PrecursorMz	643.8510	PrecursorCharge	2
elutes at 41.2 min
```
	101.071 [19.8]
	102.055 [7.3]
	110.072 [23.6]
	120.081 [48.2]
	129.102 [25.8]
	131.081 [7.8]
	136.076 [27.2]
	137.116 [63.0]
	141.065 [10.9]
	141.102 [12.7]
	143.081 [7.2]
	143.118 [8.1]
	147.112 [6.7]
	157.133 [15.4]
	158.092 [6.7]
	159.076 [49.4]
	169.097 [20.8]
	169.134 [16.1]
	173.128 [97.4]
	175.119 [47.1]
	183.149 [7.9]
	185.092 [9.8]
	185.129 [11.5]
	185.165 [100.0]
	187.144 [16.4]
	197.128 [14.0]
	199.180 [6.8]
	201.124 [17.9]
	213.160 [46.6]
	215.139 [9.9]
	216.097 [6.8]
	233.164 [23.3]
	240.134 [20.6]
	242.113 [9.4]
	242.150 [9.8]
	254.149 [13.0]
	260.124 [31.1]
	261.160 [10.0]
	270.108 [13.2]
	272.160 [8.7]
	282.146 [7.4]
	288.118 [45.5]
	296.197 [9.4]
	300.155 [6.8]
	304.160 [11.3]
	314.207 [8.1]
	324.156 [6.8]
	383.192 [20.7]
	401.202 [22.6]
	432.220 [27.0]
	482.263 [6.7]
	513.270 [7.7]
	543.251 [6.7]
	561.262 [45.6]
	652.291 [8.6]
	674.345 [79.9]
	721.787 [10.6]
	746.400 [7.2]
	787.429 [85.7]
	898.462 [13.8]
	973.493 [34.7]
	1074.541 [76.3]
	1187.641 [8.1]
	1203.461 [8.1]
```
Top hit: VLTE[Carbamidomethyl]LLEQER
Confidence in the match: 90%
Also possible: none in contention
Modified residues: carbamidomethylation on E4 | Molecular formula: C55H95N15O20 | Intensity explained: 55% | Backbone bonds with an ion: 8 of 9 | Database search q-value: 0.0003 | Protein match: Treacle protein (TCOF1, Q13428) | Species: Homo sapiens | Precursor neutral mass: 1285.687 Da | Residues whose order the peaks leave open: V1-L2
Matched peaks: [(185.165, "a2"), (787.429, "y6"), (674.345, "y5"), (1074.541, "y8"), (175.119, "y1"), (213.160, "b2"), (561.262, "y4"), (288.118, "internal-TE[Carbamidomethyl]"), (973.493, "y7"), (260.124, "internal-TE[Carbamidomethyl]-CO"), (432.220, "y3"), (401.202, "internal-LTE[Carbamidomethyl]"), (383.192, "internal-LTE[Carbamidomethyl]-H2O"), (101.071, "Imm-Q"), (187.144, "internal-LT-CO"), (197.128, "internal-LT-H2O"), (270.108, "internal-TE[Carbamidomethyl]-H2O"), (304.160, "y2"), (215.139, "internal-LT"), (296.197, "b3-H2O"), (272.160, "internal-E[Carbamidomethyl]L-CO"), (314.207, "b3"), (282.146, "internal-E[Carbamidomethyl]L-H2O"), (102.055, "Imm-E"), (300.155, "internal-E[Carbamidomethyl]L"), (158.092, "y1-NH3"), (543.251, "y4-H2O"), (482.263, "b4-H2O")]

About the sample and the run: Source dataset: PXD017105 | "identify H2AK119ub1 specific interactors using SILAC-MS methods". The origin of the sample is Homo sapiens. Proteins were digested with trypsin. Precursors were fragmented using HCD; instrument: Q Exactive.